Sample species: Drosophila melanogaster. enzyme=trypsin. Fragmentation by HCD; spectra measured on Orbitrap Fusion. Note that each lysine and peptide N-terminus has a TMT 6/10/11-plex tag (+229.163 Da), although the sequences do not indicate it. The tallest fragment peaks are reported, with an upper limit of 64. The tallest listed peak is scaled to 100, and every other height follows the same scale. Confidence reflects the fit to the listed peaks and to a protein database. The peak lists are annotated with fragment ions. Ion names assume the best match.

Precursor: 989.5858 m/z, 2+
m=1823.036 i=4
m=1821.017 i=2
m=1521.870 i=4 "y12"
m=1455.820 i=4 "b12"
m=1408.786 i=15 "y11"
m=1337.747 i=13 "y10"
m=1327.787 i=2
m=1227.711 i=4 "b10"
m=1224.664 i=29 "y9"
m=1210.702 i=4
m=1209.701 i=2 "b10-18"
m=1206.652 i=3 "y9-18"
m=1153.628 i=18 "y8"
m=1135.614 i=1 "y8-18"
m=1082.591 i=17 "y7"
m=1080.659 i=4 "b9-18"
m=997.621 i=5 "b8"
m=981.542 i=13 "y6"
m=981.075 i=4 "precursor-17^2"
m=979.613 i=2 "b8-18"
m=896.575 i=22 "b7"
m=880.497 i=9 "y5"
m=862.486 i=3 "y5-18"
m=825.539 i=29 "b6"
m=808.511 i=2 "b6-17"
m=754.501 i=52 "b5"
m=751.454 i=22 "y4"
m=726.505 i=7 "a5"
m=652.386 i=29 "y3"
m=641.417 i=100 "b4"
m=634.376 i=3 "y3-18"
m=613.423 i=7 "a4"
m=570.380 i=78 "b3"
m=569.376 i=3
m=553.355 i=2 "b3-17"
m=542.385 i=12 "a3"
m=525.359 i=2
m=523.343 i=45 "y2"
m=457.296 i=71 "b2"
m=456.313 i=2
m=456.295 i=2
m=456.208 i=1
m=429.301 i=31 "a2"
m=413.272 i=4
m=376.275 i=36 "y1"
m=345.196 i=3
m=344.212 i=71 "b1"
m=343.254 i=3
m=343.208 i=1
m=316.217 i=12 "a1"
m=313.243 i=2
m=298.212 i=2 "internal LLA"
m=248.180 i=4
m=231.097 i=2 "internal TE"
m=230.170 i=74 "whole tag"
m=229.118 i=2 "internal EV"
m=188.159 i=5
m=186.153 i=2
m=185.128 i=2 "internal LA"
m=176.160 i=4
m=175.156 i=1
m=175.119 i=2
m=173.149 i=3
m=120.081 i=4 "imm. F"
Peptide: NLLAIAATTEVEFK
Confidence: secure
PTMs: only the fixed ones; Error: +0.9 ppm; Matched intensity: 94%; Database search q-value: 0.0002; Source protein: Large ribosomal subunit protein uL10 (RpLP0, P19889); Protein positions: 247-260